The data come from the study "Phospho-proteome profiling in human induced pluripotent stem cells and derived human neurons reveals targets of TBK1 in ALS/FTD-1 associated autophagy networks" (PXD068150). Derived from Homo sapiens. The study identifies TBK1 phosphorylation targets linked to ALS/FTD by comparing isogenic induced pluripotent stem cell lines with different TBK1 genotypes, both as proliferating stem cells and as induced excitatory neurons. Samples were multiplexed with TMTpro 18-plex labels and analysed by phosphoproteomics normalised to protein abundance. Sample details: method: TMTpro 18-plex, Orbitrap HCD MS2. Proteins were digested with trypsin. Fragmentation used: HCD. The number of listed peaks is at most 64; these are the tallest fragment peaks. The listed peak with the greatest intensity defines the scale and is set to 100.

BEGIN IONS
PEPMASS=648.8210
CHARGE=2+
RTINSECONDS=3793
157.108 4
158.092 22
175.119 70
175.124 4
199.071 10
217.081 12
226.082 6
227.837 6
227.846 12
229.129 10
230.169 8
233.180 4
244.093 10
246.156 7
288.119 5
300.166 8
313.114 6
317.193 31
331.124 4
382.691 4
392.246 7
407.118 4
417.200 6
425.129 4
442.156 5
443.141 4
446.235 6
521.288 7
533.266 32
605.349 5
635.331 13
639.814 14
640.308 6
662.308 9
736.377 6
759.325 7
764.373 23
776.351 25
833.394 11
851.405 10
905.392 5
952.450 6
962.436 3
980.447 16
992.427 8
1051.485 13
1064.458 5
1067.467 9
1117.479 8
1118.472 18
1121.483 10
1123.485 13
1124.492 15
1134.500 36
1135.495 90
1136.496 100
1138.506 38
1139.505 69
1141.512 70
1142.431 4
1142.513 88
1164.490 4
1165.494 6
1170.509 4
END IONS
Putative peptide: (tmtpro)-SENESEAAR [0.99]
Modified residues: a TMTpro tag on the N-terminus; Elemental formula: C45[13C]7H86N14[15N]2O22; Calculated mass: 1295.6278 Da; Error: -0.3 ppm; From protein: Vacuolar protein sorting-associated protein 4B (VPS4B, O75351); Residues: 244-252; Taxon: Homo sapiens
Ions assigned:
157.108,y1-H2O
158.092,y1-NH3
175.119,y1
229.129,y2-NH3
246.156,y2
288.119,int. SEA
300.166,y3-NH3
313.114,int. NES-H2O
317.193,y3
331.124,int. NES
392.246,b1
446.235,y4
521.288,b2
533.266,y5
635.331,b3
639.814,parent-H2O(2+)
640.308,parent-NH3(2+)
662.308,y6
736.377,a4
759.325,y7-NH3
764.373,b4
776.351,y7
833.394,b5-H2O
851.405,b5
905.392,y8
952.450,a6
962.436,b6-H2O
980.447,b6
1051.485,b7